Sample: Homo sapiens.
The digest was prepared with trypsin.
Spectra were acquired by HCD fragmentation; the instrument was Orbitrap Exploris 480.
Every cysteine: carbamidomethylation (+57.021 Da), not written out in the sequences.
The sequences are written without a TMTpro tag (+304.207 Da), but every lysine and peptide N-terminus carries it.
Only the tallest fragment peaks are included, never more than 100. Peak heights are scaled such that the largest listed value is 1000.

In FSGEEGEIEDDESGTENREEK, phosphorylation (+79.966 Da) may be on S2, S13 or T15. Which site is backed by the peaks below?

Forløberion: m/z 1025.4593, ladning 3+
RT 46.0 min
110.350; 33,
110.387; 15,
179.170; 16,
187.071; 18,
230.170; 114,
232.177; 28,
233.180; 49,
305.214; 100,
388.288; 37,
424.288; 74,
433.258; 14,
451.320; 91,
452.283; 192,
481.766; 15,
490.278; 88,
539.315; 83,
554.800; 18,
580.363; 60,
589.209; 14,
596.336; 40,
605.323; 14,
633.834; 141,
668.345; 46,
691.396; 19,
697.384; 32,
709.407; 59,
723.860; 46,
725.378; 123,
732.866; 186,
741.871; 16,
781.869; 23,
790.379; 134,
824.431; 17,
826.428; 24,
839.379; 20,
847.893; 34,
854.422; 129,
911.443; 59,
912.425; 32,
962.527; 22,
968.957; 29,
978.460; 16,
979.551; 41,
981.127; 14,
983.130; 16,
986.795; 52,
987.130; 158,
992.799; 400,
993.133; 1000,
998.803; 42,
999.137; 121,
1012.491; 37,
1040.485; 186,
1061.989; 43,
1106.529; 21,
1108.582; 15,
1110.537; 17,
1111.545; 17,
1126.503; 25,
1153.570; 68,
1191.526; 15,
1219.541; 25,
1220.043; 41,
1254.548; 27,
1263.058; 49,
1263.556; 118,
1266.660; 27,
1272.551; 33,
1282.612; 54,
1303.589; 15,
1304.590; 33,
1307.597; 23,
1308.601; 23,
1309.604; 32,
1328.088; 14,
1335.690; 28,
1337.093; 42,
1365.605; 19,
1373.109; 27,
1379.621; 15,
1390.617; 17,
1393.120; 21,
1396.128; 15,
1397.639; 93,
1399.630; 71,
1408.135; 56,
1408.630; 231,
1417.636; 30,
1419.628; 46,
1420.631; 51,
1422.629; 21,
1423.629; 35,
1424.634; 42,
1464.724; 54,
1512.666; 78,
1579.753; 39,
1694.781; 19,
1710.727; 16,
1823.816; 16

Ion evidence (y7++ at 605.323, y8++ at 633.834 and y8+ at 1266.660) fits S13, not T15. Evidence: b4+ at 725.378, b5+ at 854.422 and b7+ at 1040.485. Fits S13. Does not fit S2. S13 is the modified position, so the peptide reads FSGEEGEIEDDES[Phospho]GTENREEK.

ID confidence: 0.99
Marked peaks: 187.071 [GE internal]; 305.214 [whole tag]; 424.288 [a1+]; 433.258 [y4++]; 451.320 [y1+]; 452.283 [b1+]; 481.766 [y5-NH3++]; 490.278 [y5++]; 539.315 [b2+]; 554.800 [y6++]; 580.363 [y2+]; 596.336 [b3+]; 605.323 [y7++]; 633.834 [y8++]; 668.345 [y9-H3PO4++]; 691.396 [y3-H2O+]; 697.384 [a4+]; 709.407 [y3+]; 725.378 [b4+]; 732.866 [y10-H3PO4++]; 790.379 [y11-H3PO4++]; 826.428 [a5+]; 847.893 [y12-H3PO4++]; 854.422 [b5+]; 911.443 [b6+]; 962.527 [y5-NH3+]; 968.957 [y14-H3PO4++]; 979.551 [y5+]; 992.799 [p-H3PO4+++]; 993.133 [p-H3PO4+++ M+1]; 1012.491 [a7+]; 1040.485 [b7+]; 1061.989 [y16-H3PO4++]; 1108.582 [y6+]; 1126.503 [y17-H3PO4++]; 1153.570 [b8+]; 1219.541 [y19-H3PO4++]; 1220.043 [y19-H3PO4++ M+1]; 1263.058 [y20-H3PO4++]; 1263.556 [y20-H3PO4++ M+1]; 1266.660 [y8+]; 1282.612 [b9+]; 1335.690 [y9-H3PO4+]; 1379.621 [b10-H2O+]; 1397.639 [b10+]; 1464.724 [y10-H3PO4+]; 1512.666 [b11+]; 1579.753 [y11-H3PO4+]; 1694.781 [y12-H3PO4+]; 1710.727 [b13-H3PO4+]; 1823.816 [y13-H3PO4+]